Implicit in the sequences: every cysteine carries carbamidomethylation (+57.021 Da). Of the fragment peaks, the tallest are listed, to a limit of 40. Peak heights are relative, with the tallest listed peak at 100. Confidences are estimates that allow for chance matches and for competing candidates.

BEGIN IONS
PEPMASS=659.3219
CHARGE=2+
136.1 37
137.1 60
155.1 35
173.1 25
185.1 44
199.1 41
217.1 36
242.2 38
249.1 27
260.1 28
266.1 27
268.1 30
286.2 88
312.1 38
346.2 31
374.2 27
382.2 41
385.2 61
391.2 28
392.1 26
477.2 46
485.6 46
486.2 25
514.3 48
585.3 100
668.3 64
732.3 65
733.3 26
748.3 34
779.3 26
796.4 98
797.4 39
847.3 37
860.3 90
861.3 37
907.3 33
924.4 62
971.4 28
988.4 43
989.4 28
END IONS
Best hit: ESLQQM(+15.99)AEVTR(+10.01) (99%)
Modifications: oxidation on M6 and a heavy SILAC label on R11
Theoretical neutral mass: 1316.6270 Da
Precursor mass error: +1.7 ppm
Share of listed intensity explained: 45%
From protein: Glucosidase 2 subunit beta (PRKCSH, P14314)
Organism: Homo sapiens
Stretches of unproven order: E1-S2
Ion assignments: y1 = 185.1, b2-H2O = 199.1, b2 = 217.1, y2-H2O = 268.1, y2 = 286.2, b3-H2O = 312.1, y3 = 385.2, y4 = 514.3, y5 = 585.3, y6 = 732.3, y7 = 860.3, y7 isotope = 861.3, y8-NH3 = 971.4, y8 = 988.4, y8 isotope = 989.4

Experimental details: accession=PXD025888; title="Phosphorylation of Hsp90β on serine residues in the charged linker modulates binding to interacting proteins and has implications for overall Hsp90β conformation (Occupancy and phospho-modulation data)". Species of origin: Homo sapiens. Data were collected on Orbitrap Fusion. Expect fragment mass errors of up to 0.5 m/z.